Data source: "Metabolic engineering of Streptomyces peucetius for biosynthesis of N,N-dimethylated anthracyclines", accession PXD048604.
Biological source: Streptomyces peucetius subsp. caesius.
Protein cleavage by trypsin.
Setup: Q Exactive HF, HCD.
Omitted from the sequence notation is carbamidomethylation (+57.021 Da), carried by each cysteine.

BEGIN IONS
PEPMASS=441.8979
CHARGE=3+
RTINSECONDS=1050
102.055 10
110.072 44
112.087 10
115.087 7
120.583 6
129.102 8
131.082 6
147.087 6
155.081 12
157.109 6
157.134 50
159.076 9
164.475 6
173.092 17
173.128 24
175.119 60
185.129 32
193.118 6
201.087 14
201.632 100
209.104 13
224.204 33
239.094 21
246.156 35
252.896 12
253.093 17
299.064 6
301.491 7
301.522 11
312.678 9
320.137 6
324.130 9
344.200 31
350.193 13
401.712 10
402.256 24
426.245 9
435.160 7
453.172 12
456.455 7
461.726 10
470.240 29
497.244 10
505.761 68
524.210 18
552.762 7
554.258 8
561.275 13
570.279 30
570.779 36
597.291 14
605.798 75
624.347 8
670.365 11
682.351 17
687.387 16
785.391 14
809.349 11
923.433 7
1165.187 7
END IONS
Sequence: IAEAHDAVDARR (99%)
Mods: none
Monoisotopic mass: 1322.6691 Da
Bond coverage: 8 of 11
Source protein: Geranylgeranyl reductase family protein (OGH68_04190, A0ABY6I3Z7)
Protein positions: 319-330
Measured neutral mass: 1322.672 Da
Order taken from the database: A7-D9, A10-R11
Fragment ions: 102.06 is E immonium; 110.07 is H immonium; 112.09 is R-NH3 immonium; 157.11 is y1-H2O; 157.13 is a2; 173.09 is internal AE-CO; 175.12 is y1; 185.13 is b2; 193.12 is y3-NH3++; 201.09 is internal AE; 201.63 is y3++; 209.10 is internal AH; 253.09 is internal HD; 324.13 is internal AHD; 344.20 is y6++; 401.71 is y7++; 402.26 is y3; 453.17 is internal EAHD; 461.73 is y8-NH3++; 470.24 is y8++; 505.76 is y9++; 561.28 is y10-H2O++; 570.28 is y10++; 570.78 is y10++ isotope; 597.29 is y11-NH3++; 605.80 is y11++; 670.37 is y6-NH3; 687.39 is y6; 785.39 is y7-NH3